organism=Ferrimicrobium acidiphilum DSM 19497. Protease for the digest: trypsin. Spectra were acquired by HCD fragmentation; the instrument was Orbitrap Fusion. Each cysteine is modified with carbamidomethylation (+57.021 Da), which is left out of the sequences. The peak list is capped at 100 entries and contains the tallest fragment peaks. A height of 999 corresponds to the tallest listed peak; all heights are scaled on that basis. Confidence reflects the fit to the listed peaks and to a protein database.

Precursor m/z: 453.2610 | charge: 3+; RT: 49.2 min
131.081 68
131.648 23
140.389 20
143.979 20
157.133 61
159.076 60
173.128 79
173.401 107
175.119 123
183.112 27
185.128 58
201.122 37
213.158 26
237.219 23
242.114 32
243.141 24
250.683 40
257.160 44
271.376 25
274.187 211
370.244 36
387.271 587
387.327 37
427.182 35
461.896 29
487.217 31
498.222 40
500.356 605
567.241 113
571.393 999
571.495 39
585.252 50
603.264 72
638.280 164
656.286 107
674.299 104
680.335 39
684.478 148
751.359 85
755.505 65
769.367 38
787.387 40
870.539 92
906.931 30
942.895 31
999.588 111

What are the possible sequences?
ASTVEDALALLVR, confident

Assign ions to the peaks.
y1 (175.119), y2 (274.187), y3 (387.271), y4 (500.356), y4 2+ (250.683), y5 (571.393), y6 (684.478), y7 (755.505), y8 (870.539), y9 (999.588), b2 (159.076), b6 (603.264), b7 (674.299), b8 (787.387), y2-NH3 (257.160), y3-NH3 (370.244), b3-H2O (242.114), b6-H2O (585.252), b7-H2O (656.286), b8-H2O (769.367), a2 (131.081), int AL-CO (157.133), int TV-CO (173.128), int TV-H2O (183.112), int AL (185.128), int TV (201.122), int LV (213.158)

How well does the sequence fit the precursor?
The calculated value is m/z 453.2610, and the resulting error is -0.1 ppm.

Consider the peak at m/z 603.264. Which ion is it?
Peak at m/z 603.264, assigned b6: the first 6 residues (ASTVED), charge 1+.

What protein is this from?
Carbon monoxide dehydrogenase medium chain (cutM2, A0A0D8FV11), residues 12 to 24.

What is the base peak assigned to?
The ion y5 accounts for m/z 571.393: the last 5 residues (ALLVR), charge 1+.